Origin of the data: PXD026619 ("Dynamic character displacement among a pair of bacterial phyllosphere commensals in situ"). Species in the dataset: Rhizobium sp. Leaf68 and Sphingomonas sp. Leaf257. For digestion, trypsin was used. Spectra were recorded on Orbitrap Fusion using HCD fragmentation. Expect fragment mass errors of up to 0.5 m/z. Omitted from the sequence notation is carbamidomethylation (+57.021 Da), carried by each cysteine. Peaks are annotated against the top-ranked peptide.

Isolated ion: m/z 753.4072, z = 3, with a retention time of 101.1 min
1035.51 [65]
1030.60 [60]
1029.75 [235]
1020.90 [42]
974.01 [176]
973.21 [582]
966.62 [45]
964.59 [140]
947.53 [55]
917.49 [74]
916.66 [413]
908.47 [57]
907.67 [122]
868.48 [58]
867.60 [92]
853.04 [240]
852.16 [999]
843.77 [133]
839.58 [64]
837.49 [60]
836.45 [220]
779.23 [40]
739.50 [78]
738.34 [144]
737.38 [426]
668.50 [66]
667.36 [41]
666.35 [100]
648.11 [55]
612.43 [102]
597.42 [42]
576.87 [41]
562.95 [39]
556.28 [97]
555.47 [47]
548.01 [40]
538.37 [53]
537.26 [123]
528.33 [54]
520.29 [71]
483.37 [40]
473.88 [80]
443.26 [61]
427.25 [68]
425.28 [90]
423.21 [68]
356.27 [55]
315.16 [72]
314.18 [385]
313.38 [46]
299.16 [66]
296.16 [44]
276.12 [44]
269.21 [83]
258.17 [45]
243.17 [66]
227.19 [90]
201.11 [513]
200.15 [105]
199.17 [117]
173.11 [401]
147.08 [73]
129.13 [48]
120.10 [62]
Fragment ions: 147.08 (y(1) +K), 276.12 (y(2) +E), 423.21 (y(3) +F), 537.26 (y(4) +N), 269.21 (y(4)^2), 666.35 (y(5) +E), 737.38 (y(6) +A), 836.45 (y(7) +V), 1035.51 (y(9) +AQ), 852.16 (y(15)^2), 916.66 (y(16)^2 +E), 973.21 (y(17)^2 +L), 1029.75 (y(18)^2 +I), 201.11 (b(2) +SL), 314.18 (b(3) +I), 427.25 (b(4) +L), 556.28 (b(5) +E), 576.87 (b(10)^2), 612.43 (b(11)^2 +A), 648.11 (b(12)^2 +A), 129.13 (y(1)-H2O), 258.17 (y(2)-H2O), 947.53 (y(8)-NH3), 907.67 (y(16)-H2O^2), 296.16 (b(3)-H2O), 173.11 (a(2)), 528.33 (a(5)), 964.59 (y(8) or y(17)-NH3^2), 120.10 (immonium F), 667.36 (y(5) iso1), 738.34 (y(6) iso1), 837.49 (y(7) iso1)
First choice: SLILEPTRELAAQVAENFEK 0.99
Molecular formula: C100H164N26O33 | Precursor error: +1.9 ppm | Intensity explained: 71% | Precursor neutral mass: 2257.200 Da | Order taken from the database: S1-L2, P6-L10